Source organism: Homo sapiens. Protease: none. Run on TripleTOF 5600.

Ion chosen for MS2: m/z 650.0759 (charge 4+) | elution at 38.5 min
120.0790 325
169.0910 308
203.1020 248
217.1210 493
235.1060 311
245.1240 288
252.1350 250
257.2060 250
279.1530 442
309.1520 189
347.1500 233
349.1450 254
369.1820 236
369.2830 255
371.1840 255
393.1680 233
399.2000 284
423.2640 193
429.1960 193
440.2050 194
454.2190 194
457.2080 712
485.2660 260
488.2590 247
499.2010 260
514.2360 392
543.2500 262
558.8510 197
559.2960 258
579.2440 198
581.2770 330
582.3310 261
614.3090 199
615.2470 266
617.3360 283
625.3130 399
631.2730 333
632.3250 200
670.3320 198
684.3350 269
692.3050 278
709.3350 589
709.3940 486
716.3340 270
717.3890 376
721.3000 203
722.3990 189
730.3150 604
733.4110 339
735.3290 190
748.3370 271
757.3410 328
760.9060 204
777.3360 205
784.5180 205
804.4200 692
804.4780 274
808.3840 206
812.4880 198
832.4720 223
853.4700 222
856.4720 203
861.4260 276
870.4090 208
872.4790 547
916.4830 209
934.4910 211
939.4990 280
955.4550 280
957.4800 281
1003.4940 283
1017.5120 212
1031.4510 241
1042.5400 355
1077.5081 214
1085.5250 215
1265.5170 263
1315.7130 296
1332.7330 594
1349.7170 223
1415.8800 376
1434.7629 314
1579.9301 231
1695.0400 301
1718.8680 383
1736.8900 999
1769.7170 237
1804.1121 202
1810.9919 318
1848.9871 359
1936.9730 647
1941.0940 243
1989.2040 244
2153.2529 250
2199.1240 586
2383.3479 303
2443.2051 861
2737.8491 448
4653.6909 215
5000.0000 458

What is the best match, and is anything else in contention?
#1 GPPFDFSLESSTSEVQRMWRLK	0.98

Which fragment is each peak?
y5 733.4110; y8++ +VQR 558.8510; y10 +SE 1332.7330; y11++ +T 717.3890; y12++ +S 760.9060; y13++ +S 804.4200; y14 +E 1736.8900; y15+++ +L 617.3360; y16 +S 1936.9730; y17++ +F 1042.5400; y18 +D 2199.1240; y20 +PF 2443.2051; b3 +GPP 252.1350; b4 +F 399.2000; b5 +D 514.2360; b7 +FS 748.3370; b8 +L 861.4260; b10 +ES 1077.5081; y6-NH3 872.4790; y10-NH3 1315.7130; y14-H2O 1718.8680; y15-H2O++ 916.4830; b7-H2O 730.3150; PPFD internal 457.2080; immonium F 120.0790